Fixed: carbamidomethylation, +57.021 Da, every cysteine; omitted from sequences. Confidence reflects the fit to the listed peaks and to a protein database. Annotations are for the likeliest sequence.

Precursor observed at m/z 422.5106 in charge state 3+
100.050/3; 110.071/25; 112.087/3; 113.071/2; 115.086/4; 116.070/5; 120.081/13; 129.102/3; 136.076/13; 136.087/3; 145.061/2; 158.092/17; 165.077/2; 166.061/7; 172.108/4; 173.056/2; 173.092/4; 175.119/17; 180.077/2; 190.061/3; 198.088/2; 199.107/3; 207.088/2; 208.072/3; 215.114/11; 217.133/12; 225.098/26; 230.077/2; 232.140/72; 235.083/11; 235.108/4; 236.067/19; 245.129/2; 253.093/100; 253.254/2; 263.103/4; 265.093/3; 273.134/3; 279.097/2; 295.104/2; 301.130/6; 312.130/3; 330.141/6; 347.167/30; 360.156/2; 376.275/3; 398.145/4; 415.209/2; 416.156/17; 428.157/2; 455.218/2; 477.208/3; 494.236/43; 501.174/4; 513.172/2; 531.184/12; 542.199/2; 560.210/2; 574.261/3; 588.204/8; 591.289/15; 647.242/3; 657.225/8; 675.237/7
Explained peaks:
y1+: 175.119
y2+: 232.140
y3+: 347.167
y4+: 494.236
y5+: 591.289
b2+: 253.093
b3+: 416.156
b4+: 531.184
b5+: 588.204
b6+: 675.237
y1-NH3+: 158.092
y2-NH3+: 215.114
y3-NH3+: 330.141
y4-NH3+: 477.208
y5-NH3+: 574.261
b2-H2O+: 235.083
b3-H2O+: 398.145
b4-H2O+: 513.172
b6-H2O+: 657.225
a2+: 225.098
a5+: 560.210
a6+: 647.242
internal-GS: 145.061
internal-DG: 173.056
internal-PF-CO: 217.133
internal-FD-CO: 235.108
internal-PF: 245.129
internal-FD: 263.103
internal-HY-CO: 273.134
internal-YD: 279.097
internal-HY: 301.130
internal-PFD: 360.156
imm(H): 110.071
imm(R-NH3): 112.087
imm(F): 120.081
imm(Y): 136.076
Best candidate: DHYDGSPFDGR
Posterior probability: 99%
Lower-ranked matches: none found
PTMs: none | Elemental formula: C54H72N16O20 | Monoisotopic mass: 1264.5109 Da | Cleavages seen: 9 of 10 | Observed mass: 1264.510 Da | Order not fixed by the main ion series: D1-H2

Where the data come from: Sample origin: Mytilus galloprovincialis. Sample conditions: run type: fraction series; material: hemocytes; tmt mix: 5 control and 5 Vibrio splendidus infected pools; fraction: high pH fraction 1. The peptides come from proteins digested with trypsin. Tandem mass spectra were obtained on LTQ Orbitrap Elite.